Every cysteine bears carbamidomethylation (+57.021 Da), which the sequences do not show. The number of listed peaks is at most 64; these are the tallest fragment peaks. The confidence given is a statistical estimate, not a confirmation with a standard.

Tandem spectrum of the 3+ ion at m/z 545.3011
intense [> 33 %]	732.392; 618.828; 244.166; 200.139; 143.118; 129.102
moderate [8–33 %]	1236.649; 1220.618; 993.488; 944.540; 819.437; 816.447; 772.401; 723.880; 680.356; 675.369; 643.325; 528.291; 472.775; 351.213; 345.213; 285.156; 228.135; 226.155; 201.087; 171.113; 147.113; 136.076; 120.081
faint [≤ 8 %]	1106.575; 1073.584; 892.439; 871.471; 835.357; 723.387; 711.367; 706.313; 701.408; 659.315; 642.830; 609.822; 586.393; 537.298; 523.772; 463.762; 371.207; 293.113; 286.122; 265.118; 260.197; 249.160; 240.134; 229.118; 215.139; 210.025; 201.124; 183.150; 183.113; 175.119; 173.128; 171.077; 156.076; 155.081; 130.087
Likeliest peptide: GLNIYEKDDKLTPK, probable, 90%
Chemical formula: C73H120N18O24
Precursor error: +5.6 ppm
Bond coverage: 11 of 13
Species: Homo sapiens
Stretches of unproven order: G1-L2, K10-L11
Peak labels: y(1)-H2O+ 129.102; y(1)-NH3+ 130.087; immonium Y 136.076; a(2)+ 143.118; y(1)+ 147.113; b(2)+ 171.113; LN-CO internal 200.139; LT internal 215.139; y(2)-H2O+ 226.155; LN internal 228.135; y(2)+ 244.166; YE-CO internal 265.118; b(3)+ 285.156; YE internal 293.113; y(3)+ 345.213; y(6)++ 351.213; y(8)++ 472.775; y(9)-H2O++ 528.291; y(9)++ 537.298; y(5)+ 586.393; y(10)-H2O++ 609.822; y(10)++ 618.828; y(11)++ 675.369; y(12)-H2O++ 723.387; y(12)-NH3++ 723.880; y(12)++ 732.392; y(7)+ 816.447; y(8)+ 944.540; y(9)+ 1073.584; y(10)+ 1236.649

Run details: Taxonomy: Homo sapiens. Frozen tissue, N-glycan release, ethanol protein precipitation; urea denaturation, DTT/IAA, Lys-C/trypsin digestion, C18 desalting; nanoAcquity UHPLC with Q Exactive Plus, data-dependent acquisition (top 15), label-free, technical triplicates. The fragmentation method was HCD.